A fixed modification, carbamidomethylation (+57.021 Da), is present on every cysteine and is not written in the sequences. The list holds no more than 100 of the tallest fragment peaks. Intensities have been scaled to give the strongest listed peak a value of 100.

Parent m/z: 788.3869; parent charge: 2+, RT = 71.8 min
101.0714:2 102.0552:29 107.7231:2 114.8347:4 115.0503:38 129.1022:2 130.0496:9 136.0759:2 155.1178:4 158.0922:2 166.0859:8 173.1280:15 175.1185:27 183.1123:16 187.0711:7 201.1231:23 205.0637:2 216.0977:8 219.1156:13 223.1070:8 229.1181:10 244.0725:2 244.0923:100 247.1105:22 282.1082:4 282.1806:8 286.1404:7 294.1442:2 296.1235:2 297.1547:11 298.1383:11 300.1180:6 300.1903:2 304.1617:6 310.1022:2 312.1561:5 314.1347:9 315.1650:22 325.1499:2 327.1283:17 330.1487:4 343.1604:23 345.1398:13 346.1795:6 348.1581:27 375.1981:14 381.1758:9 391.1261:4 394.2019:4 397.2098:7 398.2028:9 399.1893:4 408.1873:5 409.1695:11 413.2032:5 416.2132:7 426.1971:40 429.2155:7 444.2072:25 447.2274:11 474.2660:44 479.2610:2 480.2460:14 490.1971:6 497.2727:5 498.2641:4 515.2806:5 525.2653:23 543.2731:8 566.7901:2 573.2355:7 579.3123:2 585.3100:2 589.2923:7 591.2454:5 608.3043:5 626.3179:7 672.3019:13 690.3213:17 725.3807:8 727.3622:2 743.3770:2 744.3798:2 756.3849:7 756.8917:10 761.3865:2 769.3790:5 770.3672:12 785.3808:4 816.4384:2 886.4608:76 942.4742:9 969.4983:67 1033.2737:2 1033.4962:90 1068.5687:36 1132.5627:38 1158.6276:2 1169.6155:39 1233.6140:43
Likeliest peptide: GGEVTVM(+15.99)VPTDVAER (firm)
PTMs: oxidation on M7
Chemical formula: C65H110N18O25S
Backbone bonds with an ion: 12 of 14
Order not fixed by the main ion series: P9-T10
Fragment ions: 102.0552: immonium E, 115.0503: b2, 158.0922: y1-NH3, 173.1280: int VT-CO, 175.1185: y1, 183.1123: int VT-H2O, 187.0711: int GE, 201.1231: int VT, 216.0977: a3, 219.1156: int VM(+15.99)-CO, 229.1181: int EV, 244.0923: b3, 247.1105: int VM(+15.99), 282.1806: int VTV-H2O, 286.1404: int GEV, 296.1235: int PTD-H2O, 300.1903: int VTV, 304.1617: y2, 314.1347: int PTD, 315.1650: a4, 325.1499: b4-H2O, 330.1487: int TVM(+15.99)-H2O, 343.1604: b4, 346.1795: int VM(+15.99)V, 348.1581: int TVM(+15.99), 375.1981: y3, 394.2019: y7++, 413.2032: int VPTD, 416.2132: a5, 426.1971: b5-H2O, 444.2072: b5, 447.2274: int VTVM(+15.99), 474.2660: y4, 515.2806: a6, 525.2653: b6-H2O, 543.2731: b6, 566.7901: y10++, 589.2923: y5, 608.3043: y11-H2O++, 672.3019: b7-H2O, 725.3807: b8-CH4SO, 756.3849: p-CH4SO++, 756.8917: p-CH4SO++ iso1, 769.3790: y7-H2O, 770.3672: y7-NH3, 886.4608: y8, 969.4983: y9-CH4SO, 1033.4962: y9, 1068.5687: y10-CH4SO, 1132.5627: y10, 1169.6155: y11-CH4SO, 1233.6140: y11

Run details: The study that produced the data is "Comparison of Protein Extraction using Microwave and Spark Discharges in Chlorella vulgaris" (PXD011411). The material is from Chlorella vulgaris. Digest: trypsin. Fragment spectra were generated by HCD and measured on Q Exactive.